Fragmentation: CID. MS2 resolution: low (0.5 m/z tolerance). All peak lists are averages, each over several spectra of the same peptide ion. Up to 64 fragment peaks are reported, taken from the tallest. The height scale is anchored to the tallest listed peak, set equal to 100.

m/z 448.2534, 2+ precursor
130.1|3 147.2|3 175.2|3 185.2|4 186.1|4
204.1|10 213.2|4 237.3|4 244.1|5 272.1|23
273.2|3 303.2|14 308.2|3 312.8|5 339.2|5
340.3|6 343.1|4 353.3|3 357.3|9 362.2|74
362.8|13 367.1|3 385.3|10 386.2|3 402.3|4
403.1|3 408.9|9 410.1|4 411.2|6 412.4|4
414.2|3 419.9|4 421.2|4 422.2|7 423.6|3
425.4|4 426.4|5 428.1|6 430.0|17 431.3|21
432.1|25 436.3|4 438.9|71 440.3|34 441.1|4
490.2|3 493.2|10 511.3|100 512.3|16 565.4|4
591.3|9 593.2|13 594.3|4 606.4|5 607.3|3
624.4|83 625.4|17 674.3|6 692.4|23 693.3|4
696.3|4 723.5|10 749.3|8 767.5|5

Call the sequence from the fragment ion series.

The precursor m/z of 448.2534 at charge 2+ translates to a neutral mass of 894.492 Da.

From the C-terminus, the y series, with water plus one proton (19.018) as its origin:
y1 147.2: +128.2 = K/Q
y2 204.1: +56.9 = G
y3 303.2: +99.1 = V
y4 440.3: +137.1 = H
y5 511.3: +71.0 = A
y6 624.4: +113.1 = L/I
y7 723.5: +99.1 = V
Taking the last y ion from MH+ leaves 172.0 = a gap, perhaps A + T, or D + G

In the b series, reading runs from the N-terminus and begins at a proton (1.007):
b ion 272.1: +271.1 = a gap, perhaps D + R
b ion 385.3: +113.2 = L/I
b ion 593.2: +207.9 = a gap, perhaps A + H
b ion 692.4: +99.2 = V
b ion 749.3: +56.9 = G
Final b -> MH+ less water: 128.2 = K/Q

Partial sequence: [gap 172.0]VLAHVG(K/Q). Any L could be I.

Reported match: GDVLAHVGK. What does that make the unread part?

- GD: calculated 172.048, observed 172.0
Whole peptide: calculated 894.492 Da, measured 894.492.

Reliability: 99%
Assigned peaks: 130.1: y1-NH3, 147.2: y1, 204.1: y2, 244.1: a3, 272.1: b3, 303.2: y3, 362.2: y7++, 367.1: b4-H2O, 385.3: b4, 386.2: b4 isotope, 438.9: prec-H2O++, 440.3: y4, 441.1: y4 isotope, 511.3: y5, 512.3: y5 isotope, 593.2: b6, 594.3: b6 isotope, 606.4: y6-H2O, 624.4: y6, 625.4: y6 isotope, 674.3: b7-H2O, 692.4: b7, 693.3: b7 isotope, 723.5: y7, 749.3: b8